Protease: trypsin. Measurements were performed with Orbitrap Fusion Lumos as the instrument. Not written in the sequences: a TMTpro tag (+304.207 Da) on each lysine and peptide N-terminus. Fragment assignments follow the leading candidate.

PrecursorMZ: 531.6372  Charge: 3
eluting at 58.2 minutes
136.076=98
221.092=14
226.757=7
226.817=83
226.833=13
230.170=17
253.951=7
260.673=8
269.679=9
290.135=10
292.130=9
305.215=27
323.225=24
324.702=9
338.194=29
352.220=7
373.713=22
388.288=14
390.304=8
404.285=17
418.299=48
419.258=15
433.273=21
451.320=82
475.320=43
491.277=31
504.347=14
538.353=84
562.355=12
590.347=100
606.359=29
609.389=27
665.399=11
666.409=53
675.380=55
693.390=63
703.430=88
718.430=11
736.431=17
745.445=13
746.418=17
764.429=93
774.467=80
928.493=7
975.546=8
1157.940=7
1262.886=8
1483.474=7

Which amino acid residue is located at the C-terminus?
That is lysine (K).

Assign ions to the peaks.
136.076 (Y immonium), 221.092 (int YG), 260.673 (y2-H2O^2), 269.679 (y2^2), 292.130 (int AYG), 305.215 (cleaved tag), 324.702 (y4-H2O^2), 390.304 (a1), 418.299 (b1), 451.320 (y1), 475.320 (b2), 538.353 (y2), 606.359 (b3), 609.389 (y3), 665.399 (a4), 666.409 (y4), 675.380 (b4-H2O), 693.390 (b4), 736.431 (a5), 746.418 (b5-H2O), 764.429 (b5)

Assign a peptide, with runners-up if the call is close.
IGMSAYGASK
Assignment confidence: 0.99

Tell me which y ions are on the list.
y1, y2, y3 and y4.

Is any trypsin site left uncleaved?
No missed cleavages.

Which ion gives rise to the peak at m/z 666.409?
The signal at m/z 666.409 corresponds to y4, namely the last 4 residues (GASK), charge 1+.

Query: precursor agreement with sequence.
Calculated m/z 531.6369 implies an error of +0.5 ppm.